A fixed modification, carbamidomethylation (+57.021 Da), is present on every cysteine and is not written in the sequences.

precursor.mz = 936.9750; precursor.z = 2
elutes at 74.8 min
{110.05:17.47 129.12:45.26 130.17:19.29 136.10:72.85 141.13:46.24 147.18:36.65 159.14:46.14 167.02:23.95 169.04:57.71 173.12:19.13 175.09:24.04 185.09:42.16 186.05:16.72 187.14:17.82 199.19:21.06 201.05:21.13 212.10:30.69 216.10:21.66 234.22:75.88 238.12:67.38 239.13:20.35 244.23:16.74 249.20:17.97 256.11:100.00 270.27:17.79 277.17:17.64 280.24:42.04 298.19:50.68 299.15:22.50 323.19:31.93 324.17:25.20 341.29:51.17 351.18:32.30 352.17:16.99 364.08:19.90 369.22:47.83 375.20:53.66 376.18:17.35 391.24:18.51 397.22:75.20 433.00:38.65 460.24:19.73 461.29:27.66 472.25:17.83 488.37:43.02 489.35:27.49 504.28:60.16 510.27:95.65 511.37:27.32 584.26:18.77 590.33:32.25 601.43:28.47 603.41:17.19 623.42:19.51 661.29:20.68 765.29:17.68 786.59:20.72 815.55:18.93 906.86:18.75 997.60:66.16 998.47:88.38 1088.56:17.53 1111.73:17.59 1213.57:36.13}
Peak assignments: 147.18 y1 +K, 234.22 y2 +S, 397.22 y3 +Y, 510.27 y4 +L, 623.42 y5 +I, 786.59 y6 +Y, 997.60 y8 +PN, 1213.57 y10 +TN(deam), 169.04 b2 +AP, 256.11 b3 +S, 369.22 b4 +L, 129.12 y1-H2O, 216.10 y2-H2O, 238.12 b3-H2O, 351.18 b4-H2O, 141.13 a2, 136.10 imm Y, 511.37 y4 iso1
Assignment: APSLYQTN(deam)PNYILYSK (35%) / APSLYQ(deam)TNPNYILYSK (25%) / APSLYQTNPN(deam)YILYSK (25%) / APSLYQ(deam)TNPNYLLYSK (10%)
Precursor neutral mass: 1871.935 Da

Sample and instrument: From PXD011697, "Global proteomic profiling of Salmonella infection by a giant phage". Organism of origin: Salmonella phage SPN3US. Sample details: material: cells; medium: M9CA medium with glucose. Proteolysis: trypsin. Spectrometer: Orbitrap Fusion Lumos. Fragment m/z values are accurate only to about 0.5.